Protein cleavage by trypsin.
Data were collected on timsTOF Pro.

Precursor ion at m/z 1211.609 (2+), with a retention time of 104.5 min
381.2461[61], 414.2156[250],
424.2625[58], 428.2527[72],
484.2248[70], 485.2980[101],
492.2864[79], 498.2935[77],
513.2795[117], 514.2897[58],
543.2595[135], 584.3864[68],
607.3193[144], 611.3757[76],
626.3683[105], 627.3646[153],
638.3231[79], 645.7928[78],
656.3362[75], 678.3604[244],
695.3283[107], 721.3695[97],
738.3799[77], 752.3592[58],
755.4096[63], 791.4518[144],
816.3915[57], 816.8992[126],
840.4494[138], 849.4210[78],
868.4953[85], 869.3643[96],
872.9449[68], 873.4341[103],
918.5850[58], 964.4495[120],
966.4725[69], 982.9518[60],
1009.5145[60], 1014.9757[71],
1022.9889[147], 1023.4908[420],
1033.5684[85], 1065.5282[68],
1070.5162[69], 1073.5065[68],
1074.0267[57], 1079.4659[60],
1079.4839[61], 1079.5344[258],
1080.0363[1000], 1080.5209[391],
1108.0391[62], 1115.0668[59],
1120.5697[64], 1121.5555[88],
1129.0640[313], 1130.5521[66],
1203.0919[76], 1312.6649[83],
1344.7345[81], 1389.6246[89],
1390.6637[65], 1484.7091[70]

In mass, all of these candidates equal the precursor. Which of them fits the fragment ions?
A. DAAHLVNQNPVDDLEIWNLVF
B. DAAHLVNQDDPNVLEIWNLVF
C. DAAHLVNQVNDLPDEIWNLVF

B fits best. Totals of matched b and y ions: 14 for A, 17 for B and 11 for C.

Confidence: 0.99
Ion assignments: {"y4": 492.2864, "y5 +W": 678.3604, "y6 +I": 791.4518, "y8 +LE": 1033.5684, "b6": 607.3193, "b7 +N": 721.3695, "b8 +Q": 849.4210, "b9 +D": 964.4495, "b10 +D": 1079.4839, "b12++ +PN": 645.7928, "b13 +V": 1389.6246, "b13++": 695.3283, "b15++ +LE": 816.3915, "b16++ +I": 872.9449, "b18++ +WN": 1022.9889, "b19++ +L": 1079.5344, "b20++ +V": 1129.0640, "b14-H2O": 1484.7091, "b19-H2O++": 1070.5162, "b20-NH3++": 1120.5697, "p-NH3++": 1203.0919, "IWN internal": 414.2156, "WNLV internal": 513.2795, "EIWN internal": 543.2595}